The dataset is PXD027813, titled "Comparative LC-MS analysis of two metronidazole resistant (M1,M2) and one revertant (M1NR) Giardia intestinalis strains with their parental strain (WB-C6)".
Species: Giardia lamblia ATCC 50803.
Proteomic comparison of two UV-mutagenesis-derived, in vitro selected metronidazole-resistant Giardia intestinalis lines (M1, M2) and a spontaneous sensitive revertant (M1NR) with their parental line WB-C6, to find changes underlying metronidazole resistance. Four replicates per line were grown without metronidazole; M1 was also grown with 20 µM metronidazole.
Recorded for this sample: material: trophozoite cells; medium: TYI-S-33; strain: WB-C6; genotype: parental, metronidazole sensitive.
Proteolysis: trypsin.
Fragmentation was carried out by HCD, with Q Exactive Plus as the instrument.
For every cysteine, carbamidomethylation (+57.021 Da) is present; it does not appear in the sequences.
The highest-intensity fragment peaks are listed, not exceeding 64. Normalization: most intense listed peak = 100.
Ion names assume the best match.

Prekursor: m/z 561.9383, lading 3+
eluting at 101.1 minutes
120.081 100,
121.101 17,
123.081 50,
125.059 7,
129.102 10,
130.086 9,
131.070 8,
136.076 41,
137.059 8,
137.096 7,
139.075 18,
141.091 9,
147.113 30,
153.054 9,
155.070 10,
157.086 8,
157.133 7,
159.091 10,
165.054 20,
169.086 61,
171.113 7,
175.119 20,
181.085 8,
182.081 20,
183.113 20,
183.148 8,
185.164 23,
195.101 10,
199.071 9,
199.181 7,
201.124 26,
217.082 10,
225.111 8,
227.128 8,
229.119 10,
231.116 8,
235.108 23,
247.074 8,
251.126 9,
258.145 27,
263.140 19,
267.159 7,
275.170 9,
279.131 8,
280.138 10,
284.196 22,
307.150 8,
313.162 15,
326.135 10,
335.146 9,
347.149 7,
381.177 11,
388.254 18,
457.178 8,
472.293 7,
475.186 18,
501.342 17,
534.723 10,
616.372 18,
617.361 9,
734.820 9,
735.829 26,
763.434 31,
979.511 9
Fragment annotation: 147.11 y1+, 275.17 y2+, 388.25 y3+, 501.34 y4+, 616.37 y5+, 763.43 y6+, 979.51 y8+, 229.12 b2+, 475.19 b4+, 129.10 y1-H2O+, 130.09 y1-NH3+, 258.15 y2-NH3+, 326.14 b3-H2O+, 457.18 b4-H2O+, 201.12 a2+, 120.08 imm F
ID: EVDMVMSEFDLLQK (high, 99%)
Mods: none
Chemical formula: C73H118N16O25S2
Calculated monoisotopic mass: 1682.7895 Da
Precursor error: +2.1 ppm
Bond coverage: 9 of 13
From protein: Vacuolar protein sorting 2 (GL50803_0029327, A8B7A7)
Order not shown by the fragments: E1-V2, D3-M4, V5-M6, S7-E8